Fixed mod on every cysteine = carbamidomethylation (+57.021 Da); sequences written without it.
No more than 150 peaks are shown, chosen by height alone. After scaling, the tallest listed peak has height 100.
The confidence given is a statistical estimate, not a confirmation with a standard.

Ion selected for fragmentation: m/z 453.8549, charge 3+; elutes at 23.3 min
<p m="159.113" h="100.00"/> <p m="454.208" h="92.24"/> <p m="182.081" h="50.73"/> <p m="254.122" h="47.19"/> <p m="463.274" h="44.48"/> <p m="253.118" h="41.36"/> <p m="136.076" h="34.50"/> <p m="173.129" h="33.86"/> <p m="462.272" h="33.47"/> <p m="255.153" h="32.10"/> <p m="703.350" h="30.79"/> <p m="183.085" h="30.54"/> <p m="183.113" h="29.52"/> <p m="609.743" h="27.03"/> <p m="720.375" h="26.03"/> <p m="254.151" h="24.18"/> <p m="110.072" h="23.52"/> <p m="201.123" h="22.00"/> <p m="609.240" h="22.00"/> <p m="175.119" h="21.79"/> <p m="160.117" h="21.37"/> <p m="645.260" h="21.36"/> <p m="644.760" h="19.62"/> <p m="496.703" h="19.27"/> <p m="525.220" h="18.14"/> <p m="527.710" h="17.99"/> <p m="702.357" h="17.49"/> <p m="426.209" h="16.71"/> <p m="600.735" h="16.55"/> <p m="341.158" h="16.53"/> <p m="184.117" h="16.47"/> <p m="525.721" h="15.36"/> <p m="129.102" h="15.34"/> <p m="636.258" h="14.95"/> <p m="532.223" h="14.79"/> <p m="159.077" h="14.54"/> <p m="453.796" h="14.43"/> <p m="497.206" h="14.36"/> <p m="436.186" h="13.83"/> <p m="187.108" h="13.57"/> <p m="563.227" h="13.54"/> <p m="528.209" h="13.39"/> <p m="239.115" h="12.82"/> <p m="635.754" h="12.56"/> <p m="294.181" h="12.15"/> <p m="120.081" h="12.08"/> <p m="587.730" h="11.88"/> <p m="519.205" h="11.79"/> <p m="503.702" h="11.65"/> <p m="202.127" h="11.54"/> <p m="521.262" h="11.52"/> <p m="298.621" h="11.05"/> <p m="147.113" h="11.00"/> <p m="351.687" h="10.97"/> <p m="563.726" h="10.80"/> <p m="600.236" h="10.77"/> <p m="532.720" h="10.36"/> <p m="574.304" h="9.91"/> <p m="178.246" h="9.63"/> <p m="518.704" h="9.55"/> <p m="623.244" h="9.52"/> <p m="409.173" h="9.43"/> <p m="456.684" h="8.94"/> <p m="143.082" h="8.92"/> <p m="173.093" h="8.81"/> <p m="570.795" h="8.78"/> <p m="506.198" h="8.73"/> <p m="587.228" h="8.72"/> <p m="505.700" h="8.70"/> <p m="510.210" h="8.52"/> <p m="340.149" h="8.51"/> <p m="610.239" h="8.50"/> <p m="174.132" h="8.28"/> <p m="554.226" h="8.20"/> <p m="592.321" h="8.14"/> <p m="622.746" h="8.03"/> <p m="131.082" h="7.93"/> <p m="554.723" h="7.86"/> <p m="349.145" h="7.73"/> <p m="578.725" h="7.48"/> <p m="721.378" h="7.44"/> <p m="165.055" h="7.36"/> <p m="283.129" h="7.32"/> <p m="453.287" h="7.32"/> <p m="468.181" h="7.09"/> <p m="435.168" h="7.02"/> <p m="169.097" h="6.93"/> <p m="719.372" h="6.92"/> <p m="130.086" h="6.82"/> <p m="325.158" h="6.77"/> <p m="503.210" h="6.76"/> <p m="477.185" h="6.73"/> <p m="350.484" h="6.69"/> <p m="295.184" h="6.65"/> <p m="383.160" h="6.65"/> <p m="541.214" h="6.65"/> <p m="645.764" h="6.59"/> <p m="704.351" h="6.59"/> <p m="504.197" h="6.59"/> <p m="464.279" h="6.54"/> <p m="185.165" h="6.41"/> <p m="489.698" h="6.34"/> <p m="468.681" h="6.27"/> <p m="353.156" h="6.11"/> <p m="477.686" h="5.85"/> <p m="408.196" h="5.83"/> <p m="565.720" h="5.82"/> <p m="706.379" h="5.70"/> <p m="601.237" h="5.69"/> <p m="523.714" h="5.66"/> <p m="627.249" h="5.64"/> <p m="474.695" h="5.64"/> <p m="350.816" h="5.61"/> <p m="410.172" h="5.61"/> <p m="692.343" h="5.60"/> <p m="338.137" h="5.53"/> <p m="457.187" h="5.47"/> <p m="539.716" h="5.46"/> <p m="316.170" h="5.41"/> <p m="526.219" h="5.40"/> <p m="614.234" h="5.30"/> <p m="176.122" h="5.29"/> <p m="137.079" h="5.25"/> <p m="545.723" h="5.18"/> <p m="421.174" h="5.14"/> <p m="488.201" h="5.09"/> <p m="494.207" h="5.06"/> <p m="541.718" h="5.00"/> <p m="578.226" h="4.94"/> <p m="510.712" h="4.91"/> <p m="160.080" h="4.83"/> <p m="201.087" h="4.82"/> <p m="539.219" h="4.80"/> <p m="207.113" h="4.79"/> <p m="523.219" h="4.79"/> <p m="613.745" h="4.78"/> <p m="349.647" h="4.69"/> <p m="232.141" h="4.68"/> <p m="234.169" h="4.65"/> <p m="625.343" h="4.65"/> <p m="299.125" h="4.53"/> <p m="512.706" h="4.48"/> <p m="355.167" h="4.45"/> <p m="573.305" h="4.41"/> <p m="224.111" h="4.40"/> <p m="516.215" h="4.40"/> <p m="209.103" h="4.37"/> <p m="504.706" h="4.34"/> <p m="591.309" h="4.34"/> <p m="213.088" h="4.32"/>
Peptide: AASLNETGSAHTY + a calcium ion in place of two protons (+37.947 Da) (site open)
Assignment confidence: long shot
Precursor neutral mass: 1358.543 Da
Assignments: y1 (182.081) | imm. Y (136.076) | y11++ isotope (609.743) | imm. H (110.072) | y11++ (609.240) | y12++ isotope (645.260) | y12++ (644.760) | y12-H2O++ isotope (636.258) | y12-H2O++ (635.754) | y11-H2O++ (600.236) | b2 (143.082) | y11++ 2nd isotope (610.239) | y2 (283.129) | y12++ 2nd isotope (645.764) | y10++ (565.720) | b11++ isotope (539.716) | imm. Y isotope (137.079) | b11++ (539.219)

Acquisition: organism=Moorella thermoacetica ATCC 39073. Proteolysis: trypsin. Instrument: Orbitrap Fusion Lumos; fragmentation: HCD.